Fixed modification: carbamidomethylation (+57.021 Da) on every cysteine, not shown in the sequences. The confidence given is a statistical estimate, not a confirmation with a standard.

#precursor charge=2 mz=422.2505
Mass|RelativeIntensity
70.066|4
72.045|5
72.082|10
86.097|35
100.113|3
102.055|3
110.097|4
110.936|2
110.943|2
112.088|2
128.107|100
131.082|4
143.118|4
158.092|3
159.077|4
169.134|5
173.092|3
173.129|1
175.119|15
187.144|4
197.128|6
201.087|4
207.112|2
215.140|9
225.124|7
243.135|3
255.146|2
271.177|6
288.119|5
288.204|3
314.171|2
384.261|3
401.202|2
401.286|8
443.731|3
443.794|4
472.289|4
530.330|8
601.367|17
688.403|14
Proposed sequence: ELAEILR - 35%; ELAELIR - 30%; ELAELLR - 30%
Mass alone cannot separate the I and L versions.
Measured neutral mass: 842.486 Da
Peak identities for the first candidate: imm L/I (86.097), a1 (102.055), imm R-NH3 (112.088), y1-NH3 (158.092), y1 (175.119), a2 (215.140), b2-H2O (225.124), b2 (243.135), y2-NH3 (271.177), y2 (288.204), b3 (314.171), y3-NH3 (384.261), y3 (401.286), y4 (530.330), y5 (601.367)

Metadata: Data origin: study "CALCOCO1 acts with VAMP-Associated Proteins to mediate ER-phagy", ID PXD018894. The analysed material came from Homo sapiens. Enzyme used for proteolysis: trypsin. Instrument: Q Exactive, HCD.